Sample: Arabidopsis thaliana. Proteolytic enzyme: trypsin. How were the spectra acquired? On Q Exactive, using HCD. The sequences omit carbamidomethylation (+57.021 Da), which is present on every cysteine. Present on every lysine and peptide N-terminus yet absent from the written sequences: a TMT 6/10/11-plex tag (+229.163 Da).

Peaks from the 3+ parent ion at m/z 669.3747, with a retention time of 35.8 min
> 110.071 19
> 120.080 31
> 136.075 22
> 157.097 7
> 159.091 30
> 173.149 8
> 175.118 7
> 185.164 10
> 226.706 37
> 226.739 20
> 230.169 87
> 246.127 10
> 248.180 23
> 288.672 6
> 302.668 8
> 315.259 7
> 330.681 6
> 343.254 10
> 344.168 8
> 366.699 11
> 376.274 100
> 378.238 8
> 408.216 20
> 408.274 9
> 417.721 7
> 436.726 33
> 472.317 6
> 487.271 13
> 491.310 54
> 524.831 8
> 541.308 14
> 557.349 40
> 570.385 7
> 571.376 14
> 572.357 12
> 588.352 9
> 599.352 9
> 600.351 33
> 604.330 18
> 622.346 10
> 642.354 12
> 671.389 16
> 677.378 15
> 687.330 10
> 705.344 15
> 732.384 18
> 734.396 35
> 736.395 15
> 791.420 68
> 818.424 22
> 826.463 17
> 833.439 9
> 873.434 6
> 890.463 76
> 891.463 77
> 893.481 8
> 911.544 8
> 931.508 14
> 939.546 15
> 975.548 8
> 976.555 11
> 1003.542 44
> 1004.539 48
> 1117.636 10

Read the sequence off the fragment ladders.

From precursor m/z 669.3747 and charge 3+, the neutral mass comes to 2005.102 Da.

The y-ion series, read from the C-terminus, with a start of 19.018 (water plus a proton):
y1 376.274: +357.256 = K(+229.16)
y2 491.310: +115.036 = D
y3 677.378: +186.068 = W
y4 734.396: +57.018 = G
y5 791.420: +57.024 = G
The whole peptide (MH+) lies 1214.69 above the last y ion, matching a gap (residues unknown)

b ions read from the N-terminal end; the starting point is a proton (1.007):
b ion 604.330: +603.323 = a gap (residues unknown)
b ion 732.384: +128.054 = Q
b ion 833.439: +101.055 = T
b ion 890.463: +57.024 = G
b ion 1003.542: +113.079 = L/I

Joining the ladders at b 1003.542 and y 791.420: 212.15 = perhaps L/I + V (order unknown)

What the steps support is [603.323 Da]QTGL[212.15 Da]GGWDK; they leave the rest open. L = Leu or Ile.

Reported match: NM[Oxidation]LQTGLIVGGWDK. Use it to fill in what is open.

Gap 603.323 -> [TMT6plex]-NM[Oxidation]L (603.325)
Gap 212.15 -> IV (212.152)
Calculated mass 2005.107 Da; observed 2005.102 Da.

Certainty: 99%
Explained peaks:
y1 376.27
whole tag 230.17
b6 iso1 891.46
b6 890.46
y5 791.42
y2 491.31
b7 iso1 1004.54
b7 1003.54
y4 734.40
immonium W 159.09
b3 604.33
b4 732.38
b6-CH4SO 826.46
y3 677.38
b7-CH4SO 939.55
b5 833.44
a7 975.55
b6-NH3 873.43
y3-NH3^2 330.68